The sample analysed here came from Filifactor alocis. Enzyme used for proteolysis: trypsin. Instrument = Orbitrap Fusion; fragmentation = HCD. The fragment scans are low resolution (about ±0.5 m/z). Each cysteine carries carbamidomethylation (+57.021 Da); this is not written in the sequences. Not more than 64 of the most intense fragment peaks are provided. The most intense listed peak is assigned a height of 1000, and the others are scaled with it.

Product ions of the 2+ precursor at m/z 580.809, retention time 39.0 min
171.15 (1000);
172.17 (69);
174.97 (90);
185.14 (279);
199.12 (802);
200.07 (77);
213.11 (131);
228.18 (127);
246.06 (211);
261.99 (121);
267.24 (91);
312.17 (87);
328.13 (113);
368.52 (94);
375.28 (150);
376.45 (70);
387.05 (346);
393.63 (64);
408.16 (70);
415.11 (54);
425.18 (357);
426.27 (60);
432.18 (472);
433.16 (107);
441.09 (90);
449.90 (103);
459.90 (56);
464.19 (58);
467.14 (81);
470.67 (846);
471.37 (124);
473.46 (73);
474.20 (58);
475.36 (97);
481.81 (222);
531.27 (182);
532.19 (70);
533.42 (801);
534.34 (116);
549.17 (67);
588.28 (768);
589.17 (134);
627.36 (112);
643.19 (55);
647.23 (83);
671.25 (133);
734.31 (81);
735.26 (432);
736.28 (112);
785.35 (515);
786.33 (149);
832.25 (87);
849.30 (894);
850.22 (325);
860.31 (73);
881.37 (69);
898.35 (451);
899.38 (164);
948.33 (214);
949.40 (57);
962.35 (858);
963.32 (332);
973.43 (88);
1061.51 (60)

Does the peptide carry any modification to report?
Affirmative: oxidation on M5.

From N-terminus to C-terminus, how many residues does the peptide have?
The peptide is 11 residues long.

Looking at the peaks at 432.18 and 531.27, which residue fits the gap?
The step is 99.09; valine (V) has residue mass 99.07 and matches it.

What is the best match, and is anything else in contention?
VVINM(ox)GVGEAR - very high, 99%

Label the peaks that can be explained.
171.15 a2, 849.30 y8, 962.35 y9, 199.12 b2, 588.28 y6, 432.18 y4, 898.35 b9-NH3, 735.26 y7, 425.18 y8^2+, 963.32 y9 13C, 850.22 y8 13C, 481.81 y9^2+, 246.06 y2, 531.27 y5, 899.38 b9-NH3 13C, 375.28 y3, 589.17 y6 13C, 228.18 y2-H2O, 736.28 y7 13C, 433.16 y4 13C, 174.97 y1, 312.17 b3, 408.16 b4-H2O, 532.19 y5 13C, 1061.51 y10, 415.11 y4-NH3

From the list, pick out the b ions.
b2 and b3.

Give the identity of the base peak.
The peak at m/z 171.15 belongs to a2, i.e. the first 2 residues (VV), charge 1+, minus CO.

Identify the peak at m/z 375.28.
The peak at m/z 375.28 is the ion y3, which here means the last 3 residues (EAR), charge 1+.

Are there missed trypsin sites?
The peptide contains none.